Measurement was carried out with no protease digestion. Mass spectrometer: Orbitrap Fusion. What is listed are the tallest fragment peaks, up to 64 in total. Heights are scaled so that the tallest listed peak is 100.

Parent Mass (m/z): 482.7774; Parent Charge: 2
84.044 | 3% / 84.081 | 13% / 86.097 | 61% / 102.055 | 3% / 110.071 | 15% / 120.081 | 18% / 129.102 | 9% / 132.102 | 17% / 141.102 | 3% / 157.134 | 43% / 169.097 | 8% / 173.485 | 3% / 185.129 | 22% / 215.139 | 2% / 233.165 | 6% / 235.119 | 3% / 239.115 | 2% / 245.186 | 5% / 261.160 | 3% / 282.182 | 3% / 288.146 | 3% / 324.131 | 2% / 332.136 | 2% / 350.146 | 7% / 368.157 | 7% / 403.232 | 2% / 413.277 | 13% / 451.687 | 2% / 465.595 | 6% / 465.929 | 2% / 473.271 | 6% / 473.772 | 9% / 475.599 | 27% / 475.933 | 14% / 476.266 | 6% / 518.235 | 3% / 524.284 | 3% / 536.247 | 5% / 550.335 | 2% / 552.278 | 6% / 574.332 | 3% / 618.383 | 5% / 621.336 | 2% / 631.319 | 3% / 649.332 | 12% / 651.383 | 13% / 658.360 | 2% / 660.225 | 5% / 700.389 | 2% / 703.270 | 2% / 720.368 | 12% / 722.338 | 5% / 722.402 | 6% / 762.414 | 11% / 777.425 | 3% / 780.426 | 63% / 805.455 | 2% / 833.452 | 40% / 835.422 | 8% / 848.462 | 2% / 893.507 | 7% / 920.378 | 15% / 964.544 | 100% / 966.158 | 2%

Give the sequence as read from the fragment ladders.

The precursor's neutral mass is 963.540 Da, given m/z 482.7774 and charge 2+.

From the C-terminus, the y series, with water plus one proton (19.018) as its origin:
y1 132.102: +113.084 = L/I
y2 245.186: +113.084 = L/I
y4 413.277: +168.091 = a gap consistent with A + P
y5 550.335: +137.058 = H
y6 651.383: +101.048 = T
y7 780.426: +129.043 = E
y8 893.507: +113.081 = L/I
Remainder from the last y ion to MH+: 71.04 = A

b ions: N-terminus first, starting mass one proton (1.007):
b2 185.129: +184.122 = a gap consistent with A + L/I
b ion 552.278: +367.149 = an unread stretch
b ion 649.332: +97.054 = P
b ion 720.368: +71.036 = A
b ion 833.452: +113.084 = L/I
Interval from the last b ion to the full peptide (MH+ less H2O): 113.08 = L/I

The peptide ALETHPALL is the match, with a theoretical mass of 963.539 Da. Caveat: nothing in these steps tells L from I.

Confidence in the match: 0.99
Ion assignments:
132.102 y1
245.186 y2
413.277 y4
550.335 y5
651.383 y6
780.426 y7
893.507 y8
185.129 b2
552.278 b5
649.332 b6
720.368 b7
833.452 b8
762.414 y7-H2O
631.319 b6-H2O
157.134 a2
524.284 a5
621.336 a6
805.455 a8
473.772 precursor-H2O++
964.544 precursor
141.102 int(PA-CO)
169.097 int(PA)
235.119 int(HP)
239.115 int(TH)
282.182 int(PAL)
350.146 int(ETH-H2O)
368.157 int(ETH)
84.044 immonium E-H2O
86.097 immonium L/I
102.055 immonium E
110.071 immonium H